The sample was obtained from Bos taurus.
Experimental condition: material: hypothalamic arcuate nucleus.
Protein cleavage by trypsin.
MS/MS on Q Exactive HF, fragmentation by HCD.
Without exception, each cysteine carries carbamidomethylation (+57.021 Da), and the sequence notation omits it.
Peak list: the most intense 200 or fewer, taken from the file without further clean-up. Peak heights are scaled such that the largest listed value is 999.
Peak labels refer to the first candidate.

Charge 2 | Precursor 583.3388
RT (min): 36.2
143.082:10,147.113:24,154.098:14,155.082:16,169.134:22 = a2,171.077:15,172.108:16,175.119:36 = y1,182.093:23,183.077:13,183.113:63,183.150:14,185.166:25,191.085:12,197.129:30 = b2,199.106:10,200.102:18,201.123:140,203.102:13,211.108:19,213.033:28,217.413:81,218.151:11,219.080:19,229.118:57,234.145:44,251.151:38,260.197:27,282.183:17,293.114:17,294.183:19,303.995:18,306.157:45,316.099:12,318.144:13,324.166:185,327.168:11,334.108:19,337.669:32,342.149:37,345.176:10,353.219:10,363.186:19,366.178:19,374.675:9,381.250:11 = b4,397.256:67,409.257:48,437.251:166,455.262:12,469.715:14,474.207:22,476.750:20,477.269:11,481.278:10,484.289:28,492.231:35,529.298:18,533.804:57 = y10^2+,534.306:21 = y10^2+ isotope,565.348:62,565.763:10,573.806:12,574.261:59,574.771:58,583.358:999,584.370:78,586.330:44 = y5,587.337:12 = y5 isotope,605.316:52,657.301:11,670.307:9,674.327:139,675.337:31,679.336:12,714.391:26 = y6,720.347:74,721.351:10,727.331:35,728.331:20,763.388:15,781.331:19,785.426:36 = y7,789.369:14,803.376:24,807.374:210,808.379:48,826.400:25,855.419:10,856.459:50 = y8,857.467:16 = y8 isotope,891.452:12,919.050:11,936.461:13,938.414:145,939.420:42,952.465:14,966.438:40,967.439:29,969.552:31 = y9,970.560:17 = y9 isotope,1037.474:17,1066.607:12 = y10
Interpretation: VPLAAQPQVSR - 90%
Modified residues: none; Molecular formula: C51H88N16O15; From protein: GPRIN family member 3 (GPRIN3, G3N2G3); Residues: 282-292; Precursor neutral mass: 1164.663 Da; Order not shown by the fragments: P7-S10
Likely also present: EVMSDLEESK, charge 2, m/z 583.77; its peaks: y1 147.113, b2 229.118, y2 234.145, y3 363.186, y4 492.231, y5 605.316, y6 720.347, y7 807.374, y8 938.414